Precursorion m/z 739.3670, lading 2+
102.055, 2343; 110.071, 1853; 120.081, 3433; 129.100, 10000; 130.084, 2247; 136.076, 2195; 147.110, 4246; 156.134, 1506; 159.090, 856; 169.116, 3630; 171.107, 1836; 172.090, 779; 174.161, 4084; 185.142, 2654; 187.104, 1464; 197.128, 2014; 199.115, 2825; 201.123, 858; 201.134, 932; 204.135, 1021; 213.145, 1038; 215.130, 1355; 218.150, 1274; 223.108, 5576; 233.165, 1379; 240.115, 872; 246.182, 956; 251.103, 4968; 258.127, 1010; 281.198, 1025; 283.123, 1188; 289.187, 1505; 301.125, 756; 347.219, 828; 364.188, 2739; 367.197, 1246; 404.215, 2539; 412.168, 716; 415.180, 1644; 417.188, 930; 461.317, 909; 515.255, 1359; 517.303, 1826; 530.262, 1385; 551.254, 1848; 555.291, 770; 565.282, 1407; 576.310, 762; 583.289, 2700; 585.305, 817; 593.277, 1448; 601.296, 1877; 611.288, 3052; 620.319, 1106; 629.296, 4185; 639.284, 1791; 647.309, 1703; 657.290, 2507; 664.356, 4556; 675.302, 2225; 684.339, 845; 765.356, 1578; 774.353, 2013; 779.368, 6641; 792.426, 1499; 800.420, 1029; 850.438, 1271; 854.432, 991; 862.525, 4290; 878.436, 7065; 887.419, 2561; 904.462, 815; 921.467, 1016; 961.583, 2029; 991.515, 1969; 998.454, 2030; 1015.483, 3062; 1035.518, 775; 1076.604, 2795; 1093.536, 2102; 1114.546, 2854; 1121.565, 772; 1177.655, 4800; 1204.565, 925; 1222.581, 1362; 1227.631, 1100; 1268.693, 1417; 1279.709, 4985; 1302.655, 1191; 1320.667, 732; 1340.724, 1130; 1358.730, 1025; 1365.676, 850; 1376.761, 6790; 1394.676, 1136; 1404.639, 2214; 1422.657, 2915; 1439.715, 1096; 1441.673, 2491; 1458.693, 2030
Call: SYLVQIDEYYGK
Conf.: 99%
Calculated monoisotopic mass: 1476.7137 Da | Precursor mass error: +3.9 ppm | Share of listed intensity explained: 16% | Bond coverage: 7 of 11 | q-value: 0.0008 | Order not fixed by the main ion series: S1-Y2, I6-E8, G11-K12
Peak labels: a2 (223.108), b2 (251.103), y8 (1015.483), y9 (1114.546), b3 (364.188), y7 (887.419), immonium E (102.055), immonium Y (136.076), y8-17 (998.454), y4 (530.262), y3 (367.197), y10 (1227.631), y2 (204.135)

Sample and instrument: enzyme=trypsin.